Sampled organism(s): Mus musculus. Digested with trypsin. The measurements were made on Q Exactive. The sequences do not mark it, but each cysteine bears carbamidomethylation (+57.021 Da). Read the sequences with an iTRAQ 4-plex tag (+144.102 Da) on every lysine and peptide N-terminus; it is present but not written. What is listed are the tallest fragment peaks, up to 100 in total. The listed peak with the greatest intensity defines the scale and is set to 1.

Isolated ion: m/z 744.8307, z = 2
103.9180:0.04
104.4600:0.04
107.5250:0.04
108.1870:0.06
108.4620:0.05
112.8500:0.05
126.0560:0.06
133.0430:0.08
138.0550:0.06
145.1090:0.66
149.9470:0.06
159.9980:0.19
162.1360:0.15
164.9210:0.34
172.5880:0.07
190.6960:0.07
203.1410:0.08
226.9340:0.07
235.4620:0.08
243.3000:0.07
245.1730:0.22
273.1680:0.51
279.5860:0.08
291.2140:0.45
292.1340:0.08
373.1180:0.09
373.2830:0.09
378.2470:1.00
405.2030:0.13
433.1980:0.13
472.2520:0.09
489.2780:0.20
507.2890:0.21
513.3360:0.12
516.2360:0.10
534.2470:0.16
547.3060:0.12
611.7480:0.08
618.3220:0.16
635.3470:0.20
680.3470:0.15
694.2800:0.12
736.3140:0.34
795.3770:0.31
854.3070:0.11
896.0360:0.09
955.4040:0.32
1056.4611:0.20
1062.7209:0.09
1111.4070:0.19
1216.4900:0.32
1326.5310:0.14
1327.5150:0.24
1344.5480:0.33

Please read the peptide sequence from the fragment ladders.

The neutral mass of the precursor (m/z 744.8307, 2+) is 1487.647 Da.

Reading from the C-terminal end, the y series starts at water plus a proton (19.018):
y1 291.2140: +272.1962 = K(+144.10)
y2 378.2470: +87.0330 = S
y3 507.2890: +129.0420 = E
y4 635.3470: +128.0580 = Q
y5 795.3770: +160.0300 = C(+57.02)
y6 955.4040: +160.0270 = C(+57.02)
y7 1056.4611: +101.0571 = T
y8 1216.4900: +160.0289 = C(+57.02)
Remainder from the last y ion to MH+: 272.16 = Q with the terminal +144.10

b ladder (N-terminus first), start = proton (1.007):
b1 273.1680: +272.1607 = Q with the terminal +144.10
b2 433.1980: +160.0300 = C(+57.02)
b3 534.2470: +101.0490 = T
b4 694.2800: +160.0330 = C(+57.02)
b5 854.3070: +160.0270 = C(+57.02)
b7 1111.4070: +257.1000 = a mass that would fit A + W, or C(+57.02) + P, or E + Q
Subtract the last b ion from the whole peptide (MH+, less water): 359.24 = a mass that would fit K(+144.10) + S

QCTCCQESK matches; calculated mass 1487.641 Da.

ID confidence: confident, 99%
Labelled peaks: 133.04 -> C(cam) immonium; 145.11 -> intact tag; 245.17 -> a1; 273.17 -> b1; 291.21 -> y1; 378.25 -> y2; 405.20 -> a2; 433.20 -> b2; 489.28 -> y3-H2O; 507.29 -> y3; 516.24 -> b3-H2O; 534.25 -> b3; 618.32 -> y4-NH3; 635.35 -> y4; 694.28 -> b4; 736.31 -> precursor-NH3^2; 795.38 -> y5; 854.31 -> b5; 955.40 -> y6; 1056.46 -> y7; 1111.41 -> b7; 1216.49 -> y8